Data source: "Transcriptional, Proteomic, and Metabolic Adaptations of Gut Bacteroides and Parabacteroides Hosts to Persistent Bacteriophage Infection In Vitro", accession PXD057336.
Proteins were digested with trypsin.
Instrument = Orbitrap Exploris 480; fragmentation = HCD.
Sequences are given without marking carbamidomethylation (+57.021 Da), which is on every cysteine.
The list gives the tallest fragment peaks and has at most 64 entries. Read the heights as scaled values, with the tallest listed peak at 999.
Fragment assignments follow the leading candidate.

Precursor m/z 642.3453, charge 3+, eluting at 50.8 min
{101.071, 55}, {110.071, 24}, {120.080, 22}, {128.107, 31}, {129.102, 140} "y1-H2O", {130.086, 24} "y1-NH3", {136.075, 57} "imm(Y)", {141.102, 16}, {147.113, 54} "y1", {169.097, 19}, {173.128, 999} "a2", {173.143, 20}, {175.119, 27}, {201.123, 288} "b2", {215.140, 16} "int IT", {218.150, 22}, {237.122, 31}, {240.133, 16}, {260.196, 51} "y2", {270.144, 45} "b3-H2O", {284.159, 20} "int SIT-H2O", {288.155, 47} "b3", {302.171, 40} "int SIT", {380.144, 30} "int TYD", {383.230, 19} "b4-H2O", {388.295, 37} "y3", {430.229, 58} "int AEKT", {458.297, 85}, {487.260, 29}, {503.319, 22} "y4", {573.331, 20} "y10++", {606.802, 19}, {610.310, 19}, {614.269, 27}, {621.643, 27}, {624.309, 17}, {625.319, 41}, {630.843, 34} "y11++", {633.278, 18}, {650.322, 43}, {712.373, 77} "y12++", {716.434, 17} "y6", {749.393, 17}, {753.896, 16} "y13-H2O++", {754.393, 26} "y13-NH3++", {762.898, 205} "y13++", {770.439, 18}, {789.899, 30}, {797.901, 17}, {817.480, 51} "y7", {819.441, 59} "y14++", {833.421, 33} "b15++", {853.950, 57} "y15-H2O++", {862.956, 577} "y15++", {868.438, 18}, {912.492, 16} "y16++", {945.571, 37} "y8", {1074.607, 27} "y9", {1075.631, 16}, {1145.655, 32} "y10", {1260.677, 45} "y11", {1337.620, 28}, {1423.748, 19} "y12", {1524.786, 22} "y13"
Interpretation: TVSITYDAEKTNVDKLK
Confidence in the match: almost certain, 99%
Also possible: none found
Mods: none
Monoisotopic mass: 1924.0153 Da
Mass error: -0.6 ppm
Intensity explained: 82%
Backbone bonds with an ion: 15 of 16
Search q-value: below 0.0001
Measured neutral mass: 1924.014 Da